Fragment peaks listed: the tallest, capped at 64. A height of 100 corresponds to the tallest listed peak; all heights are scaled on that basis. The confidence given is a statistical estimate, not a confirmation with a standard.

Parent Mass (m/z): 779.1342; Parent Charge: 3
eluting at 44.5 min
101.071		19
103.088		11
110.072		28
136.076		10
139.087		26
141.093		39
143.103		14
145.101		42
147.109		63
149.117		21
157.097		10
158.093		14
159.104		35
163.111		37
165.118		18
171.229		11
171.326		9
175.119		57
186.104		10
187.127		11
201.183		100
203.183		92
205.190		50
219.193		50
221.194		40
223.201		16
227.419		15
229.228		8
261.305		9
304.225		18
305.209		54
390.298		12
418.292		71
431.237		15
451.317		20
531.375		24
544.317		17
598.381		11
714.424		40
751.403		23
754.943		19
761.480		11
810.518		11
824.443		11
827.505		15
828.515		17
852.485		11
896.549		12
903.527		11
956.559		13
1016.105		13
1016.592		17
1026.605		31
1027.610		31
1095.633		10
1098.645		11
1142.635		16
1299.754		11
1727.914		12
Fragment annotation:
175.119 → y1+
431.237 → y3+
544.317 → y4+
714.424 → y6+
827.505 → y7+
956.559 → y8+
1142.635 → y10+
852.485 → y12++
418.292 → b1+
531.375 → b2+
761.480 → b4+
754.943 → b8++
896.549 → b11++
158.093 → y1-NH3+
390.298 → a1+
101.071 → immonium Q
Likeliest peptide: [+304.2054]-LLTEK[+304.2054]DAQ[+0.9840]IAVLQQR
Probability correct: 0.75
Runners-up: [+304.2054]-LLTEK[+304.2054]DAQIAVLQQR as its M+1 isotope, probability 0.15
Either deamidation, or the instrument picked a heavier isotope.

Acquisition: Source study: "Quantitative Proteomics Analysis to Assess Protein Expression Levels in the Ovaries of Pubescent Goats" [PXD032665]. The sample material stems from Capra hircus. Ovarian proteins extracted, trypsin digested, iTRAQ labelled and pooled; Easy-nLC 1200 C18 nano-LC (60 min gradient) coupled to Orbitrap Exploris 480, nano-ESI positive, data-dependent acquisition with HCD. The peptides result from digestion with trypsin.